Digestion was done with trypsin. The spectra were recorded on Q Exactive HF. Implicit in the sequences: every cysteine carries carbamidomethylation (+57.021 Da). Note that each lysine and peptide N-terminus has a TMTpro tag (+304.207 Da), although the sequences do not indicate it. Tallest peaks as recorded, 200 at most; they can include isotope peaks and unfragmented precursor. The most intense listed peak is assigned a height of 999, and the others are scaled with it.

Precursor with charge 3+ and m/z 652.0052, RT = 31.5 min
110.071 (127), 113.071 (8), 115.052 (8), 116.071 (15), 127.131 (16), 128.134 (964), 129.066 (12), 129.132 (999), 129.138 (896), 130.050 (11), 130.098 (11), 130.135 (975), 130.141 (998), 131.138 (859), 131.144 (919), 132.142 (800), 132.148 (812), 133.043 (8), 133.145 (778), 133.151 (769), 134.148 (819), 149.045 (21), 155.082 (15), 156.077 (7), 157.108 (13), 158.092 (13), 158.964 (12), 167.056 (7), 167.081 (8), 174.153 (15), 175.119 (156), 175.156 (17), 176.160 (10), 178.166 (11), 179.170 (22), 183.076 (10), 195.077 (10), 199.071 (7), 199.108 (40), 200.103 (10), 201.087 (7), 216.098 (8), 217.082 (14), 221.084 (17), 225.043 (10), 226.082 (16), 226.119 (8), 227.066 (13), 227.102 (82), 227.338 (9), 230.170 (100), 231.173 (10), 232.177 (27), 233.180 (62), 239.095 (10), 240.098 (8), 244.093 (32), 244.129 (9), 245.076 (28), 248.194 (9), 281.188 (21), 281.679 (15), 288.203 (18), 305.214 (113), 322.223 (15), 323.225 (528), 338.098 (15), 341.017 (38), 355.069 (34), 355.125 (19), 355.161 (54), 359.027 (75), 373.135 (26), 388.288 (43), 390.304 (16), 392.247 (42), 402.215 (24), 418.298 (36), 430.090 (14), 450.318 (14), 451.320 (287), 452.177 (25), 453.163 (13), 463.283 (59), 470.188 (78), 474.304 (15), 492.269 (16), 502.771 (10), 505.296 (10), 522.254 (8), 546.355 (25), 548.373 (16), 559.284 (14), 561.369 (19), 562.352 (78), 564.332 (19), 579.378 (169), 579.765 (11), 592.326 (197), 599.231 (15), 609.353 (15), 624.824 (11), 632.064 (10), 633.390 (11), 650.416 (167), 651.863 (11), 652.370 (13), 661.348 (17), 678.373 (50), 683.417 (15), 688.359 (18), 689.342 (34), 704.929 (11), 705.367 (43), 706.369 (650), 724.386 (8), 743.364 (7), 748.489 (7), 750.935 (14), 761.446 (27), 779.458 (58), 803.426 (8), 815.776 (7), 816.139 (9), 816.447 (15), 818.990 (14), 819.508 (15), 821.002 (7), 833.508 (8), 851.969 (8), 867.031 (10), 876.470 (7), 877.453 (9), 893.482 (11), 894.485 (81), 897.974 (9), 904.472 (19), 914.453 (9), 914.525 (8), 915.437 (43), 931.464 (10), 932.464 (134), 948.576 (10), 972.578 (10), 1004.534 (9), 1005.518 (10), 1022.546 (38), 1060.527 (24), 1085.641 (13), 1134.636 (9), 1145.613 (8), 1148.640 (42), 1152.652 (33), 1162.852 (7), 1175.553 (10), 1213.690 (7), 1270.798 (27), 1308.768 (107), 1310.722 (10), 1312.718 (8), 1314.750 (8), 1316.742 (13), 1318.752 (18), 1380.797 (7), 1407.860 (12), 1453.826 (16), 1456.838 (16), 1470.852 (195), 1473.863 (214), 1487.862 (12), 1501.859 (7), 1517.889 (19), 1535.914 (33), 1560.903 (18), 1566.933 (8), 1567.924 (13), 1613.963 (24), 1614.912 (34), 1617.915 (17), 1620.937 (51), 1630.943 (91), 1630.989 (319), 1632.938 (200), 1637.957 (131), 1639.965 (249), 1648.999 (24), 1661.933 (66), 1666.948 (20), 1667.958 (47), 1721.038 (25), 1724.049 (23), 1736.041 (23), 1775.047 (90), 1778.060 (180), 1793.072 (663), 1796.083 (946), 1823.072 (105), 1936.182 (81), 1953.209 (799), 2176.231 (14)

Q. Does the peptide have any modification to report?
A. No, none to report.

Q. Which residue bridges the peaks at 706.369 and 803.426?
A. Observed difference: 97.057. Matching residue: proline (P). Residue mass: 97.053.

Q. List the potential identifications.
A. SAENPEQDEAQK
ID confidence: very strong, 99%

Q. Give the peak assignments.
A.
129.132 → reporter ion
130.141 → reporter ion
130.135 → reporter ion
128.134 → reporter ion
131.144 → reporter ion
129.138 → reporter ion
131.138 → reporter ion
134.148 → reporter ion
132.148 → reporter ion
132.142 → reporter ion
133.145 → reporter ion
133.151 → reporter ion
706.369 → b4
451.320 → y1
592.326 → b3
579.378 → y2
932.464 → b6
305.214 → intact tag
894.485 → y5
470.188 → internal ENPE
562.352 → y2-NH3
463.283 → b2
779.458 → y4
355.161 → internal PEQ
678.373 → a4
915.437 → b6-NH3
392.247 → b1
1022.546 → y6
689.342 → b4-NH3
761.446 → y4-H2O
373.135 → internal EQD
1060.527 → b7
561.369 → y2-H2O
355.125 → internal EQD-H2O
904.472 → a6
564.332 → a3
688.359 → b4-H2O
127.131 → reporter ion
281.679 → y2-NH3^2
599.231 → internal PEQDE
633.390 → y3-NH3
624.824 → y8^2
1175.553 → b8
1005.518 → y6-NH3
502.771 → y6-H2O^2
1004.534 → y6-H2O
914.453 → b6-H2O
877.453 → y5-NH3
803.426 → b5
876.470 → y5-H2O